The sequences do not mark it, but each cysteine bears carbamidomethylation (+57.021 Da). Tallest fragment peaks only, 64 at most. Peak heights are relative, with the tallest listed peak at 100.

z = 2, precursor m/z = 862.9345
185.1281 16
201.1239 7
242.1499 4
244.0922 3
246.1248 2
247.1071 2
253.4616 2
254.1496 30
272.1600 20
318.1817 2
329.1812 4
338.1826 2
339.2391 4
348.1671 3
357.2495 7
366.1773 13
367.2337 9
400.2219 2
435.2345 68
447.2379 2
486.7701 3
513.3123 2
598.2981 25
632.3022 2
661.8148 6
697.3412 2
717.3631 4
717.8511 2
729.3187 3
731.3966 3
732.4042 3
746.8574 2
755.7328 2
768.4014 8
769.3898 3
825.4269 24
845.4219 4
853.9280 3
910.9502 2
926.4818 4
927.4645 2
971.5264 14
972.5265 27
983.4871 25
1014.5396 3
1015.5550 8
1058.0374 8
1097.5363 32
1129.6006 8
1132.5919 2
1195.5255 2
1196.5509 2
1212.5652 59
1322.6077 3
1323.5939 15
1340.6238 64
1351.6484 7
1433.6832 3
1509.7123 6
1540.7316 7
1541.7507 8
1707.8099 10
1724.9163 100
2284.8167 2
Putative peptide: IASIQDNGTGGLYPYR (99%)
Modifications: none
Formula: C76H117N21O25
Theoretical neutral mass: 1723.8529 Da
Precursor mass error: +0.9 ppm
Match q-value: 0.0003
Precursor neutral mass: 1723.854 Da
Fragment ions:
185.1281 16 b(2)
201.1239 7 internal-SI
242.1499 4 internal-IQ
244.0922 3 internal-QD
246.1248 2 ?
247.1071 2 ?
253.4616 2 ?
254.1496 30 b(3)-H2O
272.1600 20 b(3)
318.1817 2 ?
329.1812 4 internal-SIQ
338.1826 2 y(2)
339.2391 4 ?
348.1671 3 ?
357.2495 7 ?
366.1773 13 ?
367.2337 9 b(4)-H2O
400.2219 2 internal-ASIQ
435.2345 68 y(3)
447.2379 2 ?
486.7701 3 ?
513.3123 2 ?
598.2981 25 y(4)
632.3022 2 ?
661.8148 6 y(12)-H2O^2+
697.3412 2 ?
717.3631 4 ?
717.8511 2 ?
729.3187 3 ?
731.3966 3 ?
732.4042 3 ?
746.8574 2 ?
755.7328 2 ?
768.4014 8 y(6)
769.3898 3 ?
825.4269 24 y(7)
845.4219 4 ?
853.9280 3 p-H2O^2+
910.9502 2 ?
926.4818 4 y(8)
927.4645 2 ?
971.5264 14 ?
972.5265 27 ?
983.4871 25 y(9)
1014.5396 3 ?
1015.5550 8 ?
1058.0374 8 ?
1097.5363 32 y(10)
1129.6006 8 ?
1132.5919 2 ?
1195.5255 2 y(11)-NH3
1196.5509 2 ?
1212.5652 59 y(11)
1322.6077 3 y(12)-H2O
1323.5939 15 y(12)-NH3
1340.6238 64 y(12)
1351.6484 7 ?
1433.6832 3 ?
1509.7123 6 ?
1540.7316 7 y(14)
1541.7507 8 ?
1707.8099 10 ?
1724.9163 100 ?
2284.8167 2 ?

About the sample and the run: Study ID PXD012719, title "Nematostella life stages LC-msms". Biological source: Nematostella vectensis. Enzyme: trypsin. Instrument | Q Exactive. Fragment peaks have been charge-reduced to 1+ wherever their charge could be determined.